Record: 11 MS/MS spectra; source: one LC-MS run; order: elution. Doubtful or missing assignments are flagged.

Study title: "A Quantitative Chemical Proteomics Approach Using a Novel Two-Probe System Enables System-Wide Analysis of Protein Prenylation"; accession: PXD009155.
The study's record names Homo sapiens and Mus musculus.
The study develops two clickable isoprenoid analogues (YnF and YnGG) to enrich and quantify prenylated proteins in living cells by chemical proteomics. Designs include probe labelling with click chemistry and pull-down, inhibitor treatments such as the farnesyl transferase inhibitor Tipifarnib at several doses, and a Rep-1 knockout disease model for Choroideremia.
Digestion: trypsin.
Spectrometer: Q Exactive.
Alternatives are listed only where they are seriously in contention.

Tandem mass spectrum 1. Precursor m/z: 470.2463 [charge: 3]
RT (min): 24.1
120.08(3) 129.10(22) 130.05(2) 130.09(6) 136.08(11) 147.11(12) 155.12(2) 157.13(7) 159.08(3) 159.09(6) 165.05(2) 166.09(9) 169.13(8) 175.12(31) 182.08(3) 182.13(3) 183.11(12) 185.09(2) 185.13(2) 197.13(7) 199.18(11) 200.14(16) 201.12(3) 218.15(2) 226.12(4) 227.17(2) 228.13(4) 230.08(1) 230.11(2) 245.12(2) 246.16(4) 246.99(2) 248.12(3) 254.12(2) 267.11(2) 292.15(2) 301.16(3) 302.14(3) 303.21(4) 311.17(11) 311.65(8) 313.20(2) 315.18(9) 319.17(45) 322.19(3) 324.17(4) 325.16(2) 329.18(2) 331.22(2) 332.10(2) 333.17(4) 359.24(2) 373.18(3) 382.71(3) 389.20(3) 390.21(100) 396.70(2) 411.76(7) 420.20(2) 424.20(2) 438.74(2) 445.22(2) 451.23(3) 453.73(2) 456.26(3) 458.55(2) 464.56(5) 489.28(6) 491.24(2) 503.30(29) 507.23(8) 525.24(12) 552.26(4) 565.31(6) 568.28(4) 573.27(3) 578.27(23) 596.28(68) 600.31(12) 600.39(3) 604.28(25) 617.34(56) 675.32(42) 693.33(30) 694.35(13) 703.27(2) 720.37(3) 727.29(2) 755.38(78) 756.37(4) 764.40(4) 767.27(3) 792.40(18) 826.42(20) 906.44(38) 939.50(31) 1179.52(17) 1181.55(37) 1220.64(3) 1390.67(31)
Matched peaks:
| m/z | ion |
|---|---|
| 390.21 | y4+ |
| 596.28 | b6+ |
| 617.34 | y6+ |
| 319.17 | y3+ |
| 675.32 | b7-H2O+ |
| 906.44 | b9+ |
| 175.12 | y1+ |
| 693.33 | b7+ |
| 503.30 | y5+ |
| 578.27 | b6-H2O+ |
| 792.40 | b8+ |
| 200.14 | int NI-CO |
| 525.24 | b5+ |
| 600.31 | y6-NH3+ |
| 311.17 | int PVN |
| 169.13 | int PV-CO |
| 507.23 | b5-H2O+ |
| 157.13 | int IA-CO |
| 197.13 | int PV |
| 568.28 | a6+ |
| 228.13 | int NI |
| 302.14 | y3-NH3+ |
| 301.16 | y3-H2O+ |
| 373.18 | y4-NH3+ |
| 159.08 | b2+ |
| 396.70 | b8++ |
| 325.16 | a3+ |
| 329.18 | int IAGS |
| 424.20 | b4+ |
| 245.12 | y2-NH3+ |
| 185.13 | int IA |
Possible identities:
* SAH[+57.0215]ATAPVNIAGSR, likely

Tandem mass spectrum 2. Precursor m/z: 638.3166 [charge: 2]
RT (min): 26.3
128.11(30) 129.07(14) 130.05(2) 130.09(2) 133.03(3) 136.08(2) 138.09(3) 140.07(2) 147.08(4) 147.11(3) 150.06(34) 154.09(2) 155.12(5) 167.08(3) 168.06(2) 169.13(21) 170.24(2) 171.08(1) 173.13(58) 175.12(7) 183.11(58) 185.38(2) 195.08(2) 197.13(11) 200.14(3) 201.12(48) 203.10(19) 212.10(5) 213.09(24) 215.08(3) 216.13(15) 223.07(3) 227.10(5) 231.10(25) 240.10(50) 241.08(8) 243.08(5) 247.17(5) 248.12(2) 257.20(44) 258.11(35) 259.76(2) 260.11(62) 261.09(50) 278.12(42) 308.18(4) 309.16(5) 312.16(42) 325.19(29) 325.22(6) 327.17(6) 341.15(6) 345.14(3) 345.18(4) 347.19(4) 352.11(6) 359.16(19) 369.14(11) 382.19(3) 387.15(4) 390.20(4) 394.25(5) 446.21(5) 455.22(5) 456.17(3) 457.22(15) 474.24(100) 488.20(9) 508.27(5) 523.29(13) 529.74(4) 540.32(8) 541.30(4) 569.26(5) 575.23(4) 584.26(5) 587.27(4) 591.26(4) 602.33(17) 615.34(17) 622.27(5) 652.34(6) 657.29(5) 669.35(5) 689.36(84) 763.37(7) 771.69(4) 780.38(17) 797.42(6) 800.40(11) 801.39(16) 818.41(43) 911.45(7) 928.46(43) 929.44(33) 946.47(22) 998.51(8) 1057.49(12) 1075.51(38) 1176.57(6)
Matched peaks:
| m/z | ion |
|---|---|
| 474.24 | y4+ |
| 689.36 | y6+ |
| 260.11 | y2-H2O+ |
| 183.11 | b2-H2O+ |
| 173.13 | a2+ |
| 261.09 | y2-NH3+ |
| 240.10 | int EQ-H2O |
| 201.12 | b2+ |
| 818.41 | y7+ |
| 928.46 | y8-H2O+ |
| 312.16 | b3-H2O+ |
| 278.12 | y2+ |
| 1075.51 | y9+ |
| 258.11 | int EQ |
| 150.06 | y1+ |
| 929.44 | y8-NH3+ |
| 325.19 | int PVQ |
| 231.10 | int TE |
| 213.09 | int TE-H2O |
| 946.47 | y8+ |
| 169.13 | int PV-CO |
| 359.16 | int TEQ |
| 203.10 | int TE-CO |
| 602.33 | y5+ |
| 801.39 | y7-NH3+ |
| 457.22 | y4-NH3+ |
| 216.13 | int SK |
| 1057.49 | y9-H2O+ |
| 197.13 | int PV |
| 800.40 | y7-H2O+ |
| 369.14 | int EQE-H2O |
| 488.20 | int TEQE |
| 998.51 | b9+ |
| 1176.57 | y10+ |
| 327.17 | int ESK-H2O |
| 341.15 | int TEQ-H2O |
| 325.22 | int KPV |
| 569.26 | b5-H2O+ |
| 345.18 | int ESK |
| 587.27 | b5+ |
| 387.15 | int EQE |
| 529.74 | y9-NH3++ |
Possible identities:
* VTEQESKPVQM, near certain
Matched intensity: 77%
Bonds covered: 9 of 10
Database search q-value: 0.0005
Source protein: Ovalbumin (SERPINB14, P01012)

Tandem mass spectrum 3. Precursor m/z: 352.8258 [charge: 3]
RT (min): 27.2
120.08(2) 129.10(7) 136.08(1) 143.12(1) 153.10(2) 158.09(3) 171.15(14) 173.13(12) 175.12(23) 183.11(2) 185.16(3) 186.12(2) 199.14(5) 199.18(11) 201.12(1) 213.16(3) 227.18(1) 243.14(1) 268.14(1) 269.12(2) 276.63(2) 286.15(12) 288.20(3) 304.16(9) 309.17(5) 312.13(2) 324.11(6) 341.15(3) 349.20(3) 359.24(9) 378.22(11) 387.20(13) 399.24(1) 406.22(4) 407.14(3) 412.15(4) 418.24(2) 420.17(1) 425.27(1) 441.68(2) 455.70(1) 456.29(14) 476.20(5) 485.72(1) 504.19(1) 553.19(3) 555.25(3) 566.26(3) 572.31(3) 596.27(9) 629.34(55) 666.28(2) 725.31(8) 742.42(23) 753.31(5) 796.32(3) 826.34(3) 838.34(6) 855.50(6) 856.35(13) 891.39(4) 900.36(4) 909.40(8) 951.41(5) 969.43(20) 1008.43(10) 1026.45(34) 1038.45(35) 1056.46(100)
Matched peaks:
| m/z | ion |
|---|---|
| 1056.46 | parent+ |
| 175.12 | y1+ |
| 969.43 | y8+ |
| 856.35 | y7+ |
| 173.13 | a2+ |
| 286.15 | y2-H2O+ |
| 304.16 | y2+ |
| 725.31 | a7+ |
| 838.34 | y7-H2O+ |
| 753.31 | b7+ |
| 951.41 | y8-H2O+ |
| 158.09 | y1-NH3+ |
| 183.11 | b2-H2O+ |
| 201.12 | b2+ |
| 420.17 | y7-NH3++ |
Possible identities:
* SLQSVAEER and a calcium ion in place of two protons (+37.947 Da), position not fixed by the fragments, toss-up

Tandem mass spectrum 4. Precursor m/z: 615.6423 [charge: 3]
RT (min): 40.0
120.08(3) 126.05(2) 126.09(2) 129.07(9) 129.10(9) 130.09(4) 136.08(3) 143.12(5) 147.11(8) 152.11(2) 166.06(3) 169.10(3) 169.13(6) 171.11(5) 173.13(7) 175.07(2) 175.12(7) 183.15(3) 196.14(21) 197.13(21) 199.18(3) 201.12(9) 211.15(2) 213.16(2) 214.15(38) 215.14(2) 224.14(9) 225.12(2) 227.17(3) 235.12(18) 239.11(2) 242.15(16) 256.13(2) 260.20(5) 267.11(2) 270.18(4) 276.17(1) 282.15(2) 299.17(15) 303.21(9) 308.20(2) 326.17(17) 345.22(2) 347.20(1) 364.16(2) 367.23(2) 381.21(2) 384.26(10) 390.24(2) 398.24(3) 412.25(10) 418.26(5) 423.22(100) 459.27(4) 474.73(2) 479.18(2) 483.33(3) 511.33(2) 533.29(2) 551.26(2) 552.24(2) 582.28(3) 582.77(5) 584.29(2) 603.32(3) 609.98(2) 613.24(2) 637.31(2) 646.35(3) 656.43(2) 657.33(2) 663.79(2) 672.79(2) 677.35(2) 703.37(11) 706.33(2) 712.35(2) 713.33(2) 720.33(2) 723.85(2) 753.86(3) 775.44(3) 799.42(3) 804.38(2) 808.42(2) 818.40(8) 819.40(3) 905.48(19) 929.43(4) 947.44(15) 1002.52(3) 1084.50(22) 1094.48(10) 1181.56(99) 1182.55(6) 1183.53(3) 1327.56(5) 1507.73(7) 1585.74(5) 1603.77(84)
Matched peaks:
| m/z | ion |
|---|---|
| 423.22 | int PPLD |
| 1181.56 | y11+ |
| 1603.77 | y15+ |
| 214.15 | a2+ |
| 1084.50 | y10+ |
| 197.13 | int TI-H2O |
| 235.12 | int PH |
| 326.17 | int PLD |
| 242.15 | b2+ |
| 947.44 | y9+ |
| 703.37 | y7+ |
| 129.10 | y1-H2O+ |
| 224.14 | b2-H2O+ |
| 201.12 | y4-NH3++ |
| 818.40 | y8+ |
| 147.11 | y1+ |
| 1182.55 | b11-NH3+ |
| 582.77 | y11-NH3++ |
| 1585.74 | b15+ |
| 260.20 | y2+ |
| 418.26 | y4+ |
| 929.43 | y9-H2O+ |
| 130.09 | y1-NH3+ |
| 753.86 | y14++ |
| 582.28 | y11-H2O++ |
| 183.15 | int IP-CO |
| 646.35 | y6+ |
| 239.11 | int HE-CO |
| 364.16 | int PHE |
| 609.98 | parent-NH3+++ |
| 225.12 | b2-NH3+ |
| 308.20 | int IPP |
| 267.11 | int HE |
| 215.14 | int TI |
| 211.15 | int IP |
Possible identities:
* QIPPLDPHEN[+0.9840]GNNGTIK, very likely
* QIPPLDPHENGNN[+0.9840]GTIK, long shot
Matched intensity: 68%
Bonds covered: 11 of 16
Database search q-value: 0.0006
Source protein: Ras-related protein Rab-31 (RAB31, Q13636)

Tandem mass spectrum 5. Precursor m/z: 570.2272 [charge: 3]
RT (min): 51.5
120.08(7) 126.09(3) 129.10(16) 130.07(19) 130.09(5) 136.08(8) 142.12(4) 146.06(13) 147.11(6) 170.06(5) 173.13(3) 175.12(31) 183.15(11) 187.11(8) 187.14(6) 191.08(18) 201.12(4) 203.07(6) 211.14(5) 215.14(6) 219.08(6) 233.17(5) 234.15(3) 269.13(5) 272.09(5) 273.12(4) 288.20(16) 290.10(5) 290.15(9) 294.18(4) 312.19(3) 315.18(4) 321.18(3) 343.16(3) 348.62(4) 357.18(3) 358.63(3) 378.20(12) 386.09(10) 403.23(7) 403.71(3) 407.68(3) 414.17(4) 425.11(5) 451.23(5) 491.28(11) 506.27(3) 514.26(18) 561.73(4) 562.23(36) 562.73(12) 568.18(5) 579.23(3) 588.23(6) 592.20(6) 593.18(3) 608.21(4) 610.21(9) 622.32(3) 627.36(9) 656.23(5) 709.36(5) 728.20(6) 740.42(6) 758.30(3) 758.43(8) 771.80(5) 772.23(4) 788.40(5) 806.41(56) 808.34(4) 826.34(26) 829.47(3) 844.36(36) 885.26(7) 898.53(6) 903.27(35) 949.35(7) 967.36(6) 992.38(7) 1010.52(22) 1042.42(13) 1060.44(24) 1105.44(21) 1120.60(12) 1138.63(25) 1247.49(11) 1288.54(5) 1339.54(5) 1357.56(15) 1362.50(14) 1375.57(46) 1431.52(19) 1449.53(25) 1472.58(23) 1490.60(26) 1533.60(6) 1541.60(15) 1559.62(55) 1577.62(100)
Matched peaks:
| m/z | ion |
|---|---|
| 1577.62 | y15+ |
| 806.41 | y8+ |
| 1559.62 | y15-H2O+ |
| 1375.57 | y13+ |
| 903.27 | b8+ |
| 1490.60 | y14+ |
| 1060.44 | y10+ |
| 1472.58 | y14-H2O+ |
| 191.08 | a2+ |
| 129.10 | y1-H2O+ |
| 1357.56 | y13-H2O+ |
| 1042.42 | y10-H2O+ |
| 378.20 | y4+ |
| 491.28 | y5+ |
| 885.26 | b8-H2O+ |
| 147.11 | y1+ |
| 203.07 | int SD |
| 219.08 | b2+ |
| 588.23 | y11++ |
| 130.09 | y1-NH3+ |
| 290.10 | int SDS |
| 788.40 | y8-H2O+ |
| 1288.54 | y12+ |
| 272.09 | int SDS-H2O |
| 709.36 | y7+ |
| 201.12 | int SL |
| 234.15 | y2+ |
| 622.32 | y6+ |
| 403.71 | y8++ |
| 321.18 | y3+ |
| 173.13 | int SL-CO |
| 579.23 | y11-H2O++ |
Possible identities:
* MSDSLDTDPSMLGSSK and a calcium ion in place of two protons (+37.947 Da), position not fixed by the fragments, very likely
Source protein: Ras-related protein Rab-3B (RAB3B, P20337)

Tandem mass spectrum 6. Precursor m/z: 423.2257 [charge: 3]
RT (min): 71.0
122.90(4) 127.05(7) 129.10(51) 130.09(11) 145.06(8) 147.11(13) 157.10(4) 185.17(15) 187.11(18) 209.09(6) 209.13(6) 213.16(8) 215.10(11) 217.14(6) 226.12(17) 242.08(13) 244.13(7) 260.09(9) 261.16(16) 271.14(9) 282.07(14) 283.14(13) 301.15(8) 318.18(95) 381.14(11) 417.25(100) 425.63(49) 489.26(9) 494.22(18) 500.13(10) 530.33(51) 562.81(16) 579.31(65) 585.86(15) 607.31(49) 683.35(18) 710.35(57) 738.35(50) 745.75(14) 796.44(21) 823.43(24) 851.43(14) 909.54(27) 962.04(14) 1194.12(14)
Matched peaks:
| m/z | ion |
|---|---|
| 417.25 | y4+ |
| 318.18 | y3+ |
| 579.31 | a6+ |
| 710.35 | a7+ |
| 129.10 | y1-H2O+ |
| 530.33 | y5+ |
| 738.35 | b7+ |
| 607.31 | b6+ |
| 494.22 | b5+ |
| 261.16 | y2+ |
| 185.17 | int VI-CO |
| 851.43 | b8+ |
| 282.07 | b3+ |
| 147.11 | y1+ |
| 130.09 | y1-NH3+ |
| 381.14 | b4+ |
| 271.14 | int VGN |
| 145.06 | b2+ |
| 213.16 | int VI |
| 301.15 | y3-NH3+ |
| 127.05 | b2-H2O+ |
| 244.13 | y2-NH3+ |
| 209.13 | y4++ |
Possible identities:
* GSDVIIMLVGNK with a sodium ion in place of a proton (+21.982 Da) (unlocalised), very likely

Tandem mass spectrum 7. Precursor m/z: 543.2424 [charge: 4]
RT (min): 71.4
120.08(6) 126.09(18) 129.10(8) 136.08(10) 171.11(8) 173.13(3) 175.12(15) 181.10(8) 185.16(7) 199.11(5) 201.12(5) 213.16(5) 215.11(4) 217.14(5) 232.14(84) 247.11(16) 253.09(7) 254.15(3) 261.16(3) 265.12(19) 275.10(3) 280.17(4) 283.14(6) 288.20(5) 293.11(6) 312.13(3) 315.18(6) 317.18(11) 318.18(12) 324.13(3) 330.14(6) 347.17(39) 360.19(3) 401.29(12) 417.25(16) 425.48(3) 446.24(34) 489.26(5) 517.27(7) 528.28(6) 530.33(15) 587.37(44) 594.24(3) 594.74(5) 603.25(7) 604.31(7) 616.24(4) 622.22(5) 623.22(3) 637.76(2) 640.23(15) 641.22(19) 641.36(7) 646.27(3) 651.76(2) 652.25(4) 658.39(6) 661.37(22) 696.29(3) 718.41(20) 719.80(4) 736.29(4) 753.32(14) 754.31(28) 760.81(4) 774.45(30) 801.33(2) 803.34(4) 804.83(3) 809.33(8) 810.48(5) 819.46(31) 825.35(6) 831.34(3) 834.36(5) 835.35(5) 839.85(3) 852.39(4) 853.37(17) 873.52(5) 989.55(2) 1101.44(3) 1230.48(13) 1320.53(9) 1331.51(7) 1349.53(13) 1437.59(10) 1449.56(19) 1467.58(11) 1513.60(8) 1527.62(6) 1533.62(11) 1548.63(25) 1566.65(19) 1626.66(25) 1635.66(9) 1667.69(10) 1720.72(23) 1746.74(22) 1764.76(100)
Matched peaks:
| m/z | ion |
|---|---|
| 1764.76 | y16+ |
| 232.14 | y2+ |
| 347.17 | y3+ |
| 446.24 | y4+ |
| 1548.63 | b13-H2O+ |
| 1746.74 | y16-H2O+ |
| 1449.56 | y13-H2O+ |
| 1566.65 | b13+ |
| 265.12 | a2+ |
| 175.12 | y1+ |
| 1349.53 | b11-H2O+ |
| 1467.58 | y13+ |
| 1667.69 | y15+ |
| 136.08 | imm. Y |
| 1635.66 | b14-H2O+ |
| 1320.53 | y12+ |
| 171.11 | int AV |
| 181.10 | int PT-H2O |
| 517.27 | y5+ |
| 604.31 | y6+ |
| 293.11 | b2+ |
| 120.08 | imm. F |
| 825.35 | y15-H2O++ |
| 330.14 | y3-NH3+ |
| 199.11 | int PT |
| 201.12 | int TV |
| 834.36 | y15++ |
| 215.11 | y2-NH3+ |
| 652.25 | y12-NH3++ |
| 173.13 | int TV-CO |
| 275.10 | b2-H2O+ |
| 651.76 | y12-H2O++ |
Possible identities:
* EYIPTVFDNYSAQSAVDGR with a potassium ion in place of a proton (+37.956 Da); the site is not settled, very likely
Source protein: Rho-related GTP-binding protein RhoG (RHOG, P84095)

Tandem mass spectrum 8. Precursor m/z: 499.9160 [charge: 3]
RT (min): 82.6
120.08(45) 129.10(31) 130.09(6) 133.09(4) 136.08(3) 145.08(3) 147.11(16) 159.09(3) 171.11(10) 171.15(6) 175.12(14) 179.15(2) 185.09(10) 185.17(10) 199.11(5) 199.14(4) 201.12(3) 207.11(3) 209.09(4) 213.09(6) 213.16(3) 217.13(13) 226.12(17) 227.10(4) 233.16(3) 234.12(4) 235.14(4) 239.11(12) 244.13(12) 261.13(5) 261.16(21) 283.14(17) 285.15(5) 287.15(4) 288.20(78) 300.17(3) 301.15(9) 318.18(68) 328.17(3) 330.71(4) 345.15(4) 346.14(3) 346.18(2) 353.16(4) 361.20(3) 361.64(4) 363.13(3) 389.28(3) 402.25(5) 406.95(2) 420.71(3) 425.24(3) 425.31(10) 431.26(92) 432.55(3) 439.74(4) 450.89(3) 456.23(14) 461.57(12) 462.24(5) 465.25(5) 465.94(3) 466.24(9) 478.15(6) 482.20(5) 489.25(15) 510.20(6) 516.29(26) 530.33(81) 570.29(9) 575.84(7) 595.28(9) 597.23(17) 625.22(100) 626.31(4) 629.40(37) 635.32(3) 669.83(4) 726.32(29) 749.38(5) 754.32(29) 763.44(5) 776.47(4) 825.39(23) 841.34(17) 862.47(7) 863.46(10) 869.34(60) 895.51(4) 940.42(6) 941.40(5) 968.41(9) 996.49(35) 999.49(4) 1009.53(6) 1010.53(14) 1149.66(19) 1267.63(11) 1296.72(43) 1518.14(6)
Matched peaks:
| m/z | ion |
|---|---|
| 625.22 | b5+ |
| 431.26 | y4+ |
| 530.33 | y5+ |
| 318.18 | y3+ |
| 869.34 | b7+ |
| 120.08 | imm. F |
| 629.40 | y6+ |
| 129.10 | y1-H2O+ |
| 754.32 | int PE[+21.9819]NFPF |
| 261.16 | y2+ |
| 597.23 | a5+ |
| 841.34 | a7+ |
| 147.11 | y1+ |
| 244.13 | y2-NH3+ |
| 461.57 | y12+++ |
| 185.17 | int VL-CO |
| 185.09 | a2+ |
| 171.11 | int LG |
| 301.15 | y3-NH3+ |
| 968.41 | b8+ |
| 478.15 | b4+ |
| 510.20 | int PE[+21.9819]NF |
| 171.15 | int VV-CO |
| 213.09 | b2+ |
| 130.09 | y1-NH3+ |
| 285.15 | int LGN |
| 749.38 | parent++ |
| 776.47 | y7+ |
| 199.14 | int VV |
| 213.16 | int VL |
| 300.17 | y3-H2O+ |
| 363.13 | int PE[+21.9819]N |
Possible identities:
* DPENFPFVVLGNK + a sodium ion in place of a proton (+21.982 Da) (site open), very likely
Source protein: Ras-related protein Rab-7a (RAB7A, P51149)

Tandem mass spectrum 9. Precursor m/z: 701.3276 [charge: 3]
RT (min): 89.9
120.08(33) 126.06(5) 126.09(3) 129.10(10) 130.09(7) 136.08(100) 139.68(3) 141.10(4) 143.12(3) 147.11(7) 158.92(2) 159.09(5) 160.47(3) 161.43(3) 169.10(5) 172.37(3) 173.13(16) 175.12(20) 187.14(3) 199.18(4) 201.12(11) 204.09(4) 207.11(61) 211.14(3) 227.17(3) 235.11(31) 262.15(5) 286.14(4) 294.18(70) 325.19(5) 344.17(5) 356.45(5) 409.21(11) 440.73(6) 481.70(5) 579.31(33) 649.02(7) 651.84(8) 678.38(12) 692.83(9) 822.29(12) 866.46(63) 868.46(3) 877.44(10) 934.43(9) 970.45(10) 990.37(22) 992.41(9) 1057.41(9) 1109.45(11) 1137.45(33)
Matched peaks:
| m/z | ion |
|---|---|
| 136.08 | imm. Y |
| 294.18 | y2+ |
| 866.46 | y8+ |
| 207.11 | a2+ |
| 1137.45 | b10+ |
| 579.31 | y5+ |
| 235.11 | b2+ |
| 990.37 | b9+ |
| 173.13 | int TV-CO |
| 678.38 | y6+ |
| 822.29 | b7+ |
| 409.21 | y3+ |
| 201.12 | int TV |
| 1109.45 | a10+ |
| 129.10 | y1-H2O+ |
| 934.43 | y17++ |
| 147.11 | y1+ |
| 130.09 | y1-NH3+ |
| 169.10 | int PA |
| 141.10 | int PA-CO |
| 286.14 | int GID |
Possible identities:
* YADDSFTPAFVSTVGIDFK + a sodium ion in place of a proton (+21.982 Da) (site open), very likely

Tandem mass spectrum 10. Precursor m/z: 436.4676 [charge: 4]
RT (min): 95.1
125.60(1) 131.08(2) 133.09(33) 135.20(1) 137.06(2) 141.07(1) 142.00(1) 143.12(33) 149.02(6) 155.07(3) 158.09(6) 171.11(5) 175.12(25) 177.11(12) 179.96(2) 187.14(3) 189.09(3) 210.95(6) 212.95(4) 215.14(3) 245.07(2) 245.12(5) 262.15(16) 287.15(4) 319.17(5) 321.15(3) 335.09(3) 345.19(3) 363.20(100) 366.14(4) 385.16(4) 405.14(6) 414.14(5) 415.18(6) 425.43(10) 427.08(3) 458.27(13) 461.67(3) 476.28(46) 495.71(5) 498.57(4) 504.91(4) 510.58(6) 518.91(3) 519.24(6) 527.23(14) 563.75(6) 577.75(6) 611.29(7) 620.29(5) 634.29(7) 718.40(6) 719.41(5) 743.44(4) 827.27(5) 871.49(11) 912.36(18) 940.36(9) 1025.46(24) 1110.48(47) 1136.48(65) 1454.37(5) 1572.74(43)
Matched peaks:
| m/z | ion |
|---|---|
| 363.20 | y3+ |
| 1136.48 | b11-H2O+ |
| 476.28 | y4+ |
| 1572.74 | y14+ |
| 143.12 | a2+ |
| 175.12 | y1+ |
| 912.36 | a9+ |
| 262.15 | y2+ |
| 458.27 | y4-H2O+ |
| 940.36 | b9+ |
| 158.09 | y1-NH3+ |
| 245.12 | y2-NH3+ |
| 827.27 | b8+ |
| 171.11 | b2+ |
| 187.14 | int LT-CO |
| 345.19 | y3-H2O+ |
| 189.09 | int TS |
| 215.14 | int LT |
Possible identities:
* GLGTDEESILTLLTSR and a calcium ion in place of two protons (+37.947 Da), position not fixed by the fragments, toss-up

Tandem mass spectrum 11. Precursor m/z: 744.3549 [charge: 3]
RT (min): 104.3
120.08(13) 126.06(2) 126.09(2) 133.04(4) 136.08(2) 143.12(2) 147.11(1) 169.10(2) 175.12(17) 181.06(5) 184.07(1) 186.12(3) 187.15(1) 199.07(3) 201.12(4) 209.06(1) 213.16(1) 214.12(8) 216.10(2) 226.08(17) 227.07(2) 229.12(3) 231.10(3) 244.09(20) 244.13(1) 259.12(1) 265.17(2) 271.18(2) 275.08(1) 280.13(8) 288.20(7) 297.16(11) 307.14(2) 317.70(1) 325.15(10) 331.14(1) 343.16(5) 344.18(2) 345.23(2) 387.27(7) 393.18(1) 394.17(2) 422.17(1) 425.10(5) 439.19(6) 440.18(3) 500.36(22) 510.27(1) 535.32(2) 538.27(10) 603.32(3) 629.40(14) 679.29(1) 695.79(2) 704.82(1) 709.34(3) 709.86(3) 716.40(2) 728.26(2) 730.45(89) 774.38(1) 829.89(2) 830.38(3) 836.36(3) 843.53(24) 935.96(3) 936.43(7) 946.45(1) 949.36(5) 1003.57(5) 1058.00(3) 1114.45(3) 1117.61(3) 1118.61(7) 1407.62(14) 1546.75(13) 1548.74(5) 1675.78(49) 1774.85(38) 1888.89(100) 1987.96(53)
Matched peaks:
| m/z | ion |
|---|---|
| 1888.89 | y15+ |
| 730.45 | y6+ |
| 1987.96 | y16+ |
| 1675.78 | y13+ |
| 1774.85 | y14+ |
| 843.53 | y7+ |
| 500.36 | y4+ |
| 244.09 | b2+ |
| 226.08 | b2-H2O+ |
| 175.12 | y1+ |
| 629.40 | y5+ |
| 1546.75 | y12+ |
| 325.15 | b3-H2O+ |
| 538.27 | b5-H2O+ |
| 214.12 | int NV |
| 288.20 | y2+ |
| 387.27 | y3+ |
| 936.43 | y15-NH3++ |
| 439.19 | b4-H2O+ |
| 1003.57 | y8+ |
| 343.16 | b3+ |
| 201.12 | int VE-CO |
| 133.04 | imm. C(cam) |
| 186.12 | int NV-CO |
| 1114.45 | b9+ |
| 229.12 | int VE |
| 440.18 | b4-NH3+ |
| 231.10 | int TE |
| 1117.61 | y9+ |
| 829.89 | y13-NH3++ |
| 271.18 | y2-NH3+ |
| 227.07 | b2-NH3+ |
| 216.10 | a2+ |
| 275.08 | int NC[+57.0215] |
| 213.16 | int LV |
Possible identities:
* ENVNVEEMFNC[+57.0215]ITELVLR and a sodium ion in place of a proton (+21.982 Da), position not fixed by the fragments, very likely
Source protein: Ras-related protein Rab-35 (RAB35, Q15286)